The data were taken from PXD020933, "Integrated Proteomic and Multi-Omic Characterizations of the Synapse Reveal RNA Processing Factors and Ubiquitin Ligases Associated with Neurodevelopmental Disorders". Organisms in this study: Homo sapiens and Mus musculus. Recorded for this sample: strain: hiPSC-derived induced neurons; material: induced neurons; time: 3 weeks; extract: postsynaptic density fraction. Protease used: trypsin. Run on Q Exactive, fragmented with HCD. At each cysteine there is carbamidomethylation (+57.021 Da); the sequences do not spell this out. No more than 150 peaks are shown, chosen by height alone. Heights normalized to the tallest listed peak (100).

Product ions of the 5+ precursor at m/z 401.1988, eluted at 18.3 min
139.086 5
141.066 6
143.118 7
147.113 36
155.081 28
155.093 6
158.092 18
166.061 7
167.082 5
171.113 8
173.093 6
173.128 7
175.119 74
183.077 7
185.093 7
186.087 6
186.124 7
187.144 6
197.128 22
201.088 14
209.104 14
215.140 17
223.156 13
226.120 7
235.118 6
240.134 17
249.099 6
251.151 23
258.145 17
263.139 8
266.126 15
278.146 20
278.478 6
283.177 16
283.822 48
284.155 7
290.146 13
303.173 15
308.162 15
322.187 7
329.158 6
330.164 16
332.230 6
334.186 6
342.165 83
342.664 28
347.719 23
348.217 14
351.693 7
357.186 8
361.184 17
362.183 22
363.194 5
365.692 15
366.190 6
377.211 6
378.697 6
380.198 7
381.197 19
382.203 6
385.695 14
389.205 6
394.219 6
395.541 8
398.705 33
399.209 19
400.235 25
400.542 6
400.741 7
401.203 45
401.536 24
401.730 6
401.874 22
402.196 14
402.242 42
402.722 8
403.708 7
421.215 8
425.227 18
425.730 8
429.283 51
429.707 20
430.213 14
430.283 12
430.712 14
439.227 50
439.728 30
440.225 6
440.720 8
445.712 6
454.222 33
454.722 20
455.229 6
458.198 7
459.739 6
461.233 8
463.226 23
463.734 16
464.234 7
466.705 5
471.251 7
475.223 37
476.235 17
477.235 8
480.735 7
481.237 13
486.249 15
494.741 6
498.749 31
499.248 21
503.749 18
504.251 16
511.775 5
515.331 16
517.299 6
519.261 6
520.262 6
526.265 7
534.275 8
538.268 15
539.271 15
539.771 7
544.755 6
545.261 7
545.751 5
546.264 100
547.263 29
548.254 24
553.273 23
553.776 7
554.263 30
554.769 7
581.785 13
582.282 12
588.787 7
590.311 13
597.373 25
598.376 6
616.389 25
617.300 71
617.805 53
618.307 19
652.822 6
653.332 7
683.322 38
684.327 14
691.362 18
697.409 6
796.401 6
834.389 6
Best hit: HQKHQAFEAELHANADR
Conf.: firm, 99%
PTMs: none
Elemental formula: C85H128N30O27
Mass error: +0.5 ppm
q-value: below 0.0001
Order not fixed by the main ion series: H1-Q2, H4-A6
Interpreted peaks:
y1-NH3: 158.09
y1: 175.12
b2-NH3: 249.10
b2: 266.13
y2: 290.15
internal LHA: 322.19
y6 2+: 342.17
y6 2+ isotope: 342.66
y3: 361.18
b6 2+: 365.69
b6 2+ isotope: 366.19
b3: 394.22
y7 2+: 398.71
y7 2+ isotope: 399.21
parent 5+: 401.20
b7 2+: 439.23
b7 2+ isotope: 439.73
y8-H2O 2+: 454.22
y8-H2O 2+ isotope: 454.72
y4-NH3: 458.20
y8 2+: 463.23
y4: 475.22
b12 3+: 486.25
b8-H2O 2+: 494.74
y9 2+: 498.75
y9 2+ isotope: 499.25
b8 2+: 503.75
b8 2+ isotope: 504.25
b9 2+: 539.27
b9 2+ isotope: 539.77
y5: 546.26
y5 isotope: 547.26
y10-H2O 2+: 554.26
y10-H2O 2+ isotope: 554.77
y6: 683.32
y6 isotope: 684.33
y7: 796.40